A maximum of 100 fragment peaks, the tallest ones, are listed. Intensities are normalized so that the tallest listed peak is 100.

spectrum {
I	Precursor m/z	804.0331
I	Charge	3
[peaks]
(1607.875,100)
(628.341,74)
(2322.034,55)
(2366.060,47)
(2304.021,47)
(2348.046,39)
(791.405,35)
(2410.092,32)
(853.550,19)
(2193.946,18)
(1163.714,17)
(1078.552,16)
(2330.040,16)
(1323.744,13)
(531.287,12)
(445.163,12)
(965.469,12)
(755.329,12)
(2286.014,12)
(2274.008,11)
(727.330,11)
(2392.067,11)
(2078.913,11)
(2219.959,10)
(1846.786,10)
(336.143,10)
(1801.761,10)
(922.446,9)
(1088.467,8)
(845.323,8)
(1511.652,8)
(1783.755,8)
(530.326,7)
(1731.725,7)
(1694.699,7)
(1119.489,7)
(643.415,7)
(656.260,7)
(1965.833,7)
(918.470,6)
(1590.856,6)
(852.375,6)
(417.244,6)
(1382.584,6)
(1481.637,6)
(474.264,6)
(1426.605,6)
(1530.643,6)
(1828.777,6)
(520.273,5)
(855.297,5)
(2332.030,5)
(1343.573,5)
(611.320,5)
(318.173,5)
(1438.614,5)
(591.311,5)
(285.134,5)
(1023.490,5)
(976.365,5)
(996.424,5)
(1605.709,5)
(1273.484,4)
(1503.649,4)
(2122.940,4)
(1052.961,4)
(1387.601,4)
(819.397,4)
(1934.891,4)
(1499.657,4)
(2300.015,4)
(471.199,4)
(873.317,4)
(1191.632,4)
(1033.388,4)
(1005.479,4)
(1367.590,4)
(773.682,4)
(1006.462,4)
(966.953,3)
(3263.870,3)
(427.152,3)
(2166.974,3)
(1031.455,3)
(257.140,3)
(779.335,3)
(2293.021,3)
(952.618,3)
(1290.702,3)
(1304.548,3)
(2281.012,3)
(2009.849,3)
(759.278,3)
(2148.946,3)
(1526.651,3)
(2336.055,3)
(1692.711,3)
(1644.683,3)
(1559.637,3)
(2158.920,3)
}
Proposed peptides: not identified

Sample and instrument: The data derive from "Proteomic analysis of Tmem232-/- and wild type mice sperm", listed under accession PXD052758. The sample under study is from Mus musculus. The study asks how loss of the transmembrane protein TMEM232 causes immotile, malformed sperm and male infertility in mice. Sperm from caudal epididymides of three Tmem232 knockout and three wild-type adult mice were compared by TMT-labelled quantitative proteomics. The sample: material: sperm from caudal epididymis; time: 8 weeks old; multiplexed genotypes: Tmem232 knockout and wild type. The sample was digested using trypsin. The spectra were recorded on timsTOF Pro. Peaks come from MaxQuant's processed lists, in which most multiply charged fragments are given as 1+.